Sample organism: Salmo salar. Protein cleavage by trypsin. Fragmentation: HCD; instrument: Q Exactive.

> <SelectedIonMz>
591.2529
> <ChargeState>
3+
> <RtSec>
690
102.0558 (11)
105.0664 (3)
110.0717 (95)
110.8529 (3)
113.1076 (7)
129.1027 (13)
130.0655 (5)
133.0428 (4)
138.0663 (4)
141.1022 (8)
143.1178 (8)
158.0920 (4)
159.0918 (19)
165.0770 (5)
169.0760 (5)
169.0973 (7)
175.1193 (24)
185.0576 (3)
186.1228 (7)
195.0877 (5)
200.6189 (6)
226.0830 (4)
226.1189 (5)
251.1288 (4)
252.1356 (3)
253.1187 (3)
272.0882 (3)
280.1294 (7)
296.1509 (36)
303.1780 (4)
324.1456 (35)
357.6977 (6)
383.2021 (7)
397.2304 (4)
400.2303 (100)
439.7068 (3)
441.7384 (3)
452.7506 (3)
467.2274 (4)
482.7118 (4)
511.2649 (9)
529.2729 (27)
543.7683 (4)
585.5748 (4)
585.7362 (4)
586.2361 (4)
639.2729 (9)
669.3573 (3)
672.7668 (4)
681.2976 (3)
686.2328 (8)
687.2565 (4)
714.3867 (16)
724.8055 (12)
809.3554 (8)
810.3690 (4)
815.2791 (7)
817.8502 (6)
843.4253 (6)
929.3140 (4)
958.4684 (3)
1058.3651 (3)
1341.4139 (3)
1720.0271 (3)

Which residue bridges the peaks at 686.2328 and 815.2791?
The peaks are 129.0463 apart, matching glutamate (E) with residue mass 129.0426.

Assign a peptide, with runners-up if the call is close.
HWSC(+57.02)DENEK(+57.02)EPGAR (confidence 90%)

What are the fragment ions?
y1 (175.12) | y3 (303.18) | y4 (400.23) | y4++ (200.62) | y5 (529.27) | y6 (714.39) | y6++ (357.70) | y7 (843.43) | y9++ (543.77) | y11++ (681.30) | y12++ (724.81) | y13++ (817.85) | b2 (324.15) | b5 (686.23) | b6 (815.28) | b7 (929.31) | b8 (1058.37) | y1-NH3 (158.09) | y4-NH3 (383.20) | y5-H2O (511.26) | a2 (296.15) | precursor-NH3+++ (585.57) | internal-PGA (226.12) | Imm-E (102.06) | Imm-H (110.07) | Imm-C(cam) (133.04) | Imm-W (159.09)

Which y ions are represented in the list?
y1, y3, y4, y5, y6, y7, y9, y11, y12 and y13.

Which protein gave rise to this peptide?
Alpha-2-HS-glycoprotein 1 (ahsg1, A0A1S3KKE9), residues 33 to 46.

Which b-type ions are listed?
b2, b5, b6, b7 and b8.

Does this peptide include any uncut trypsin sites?
No, none.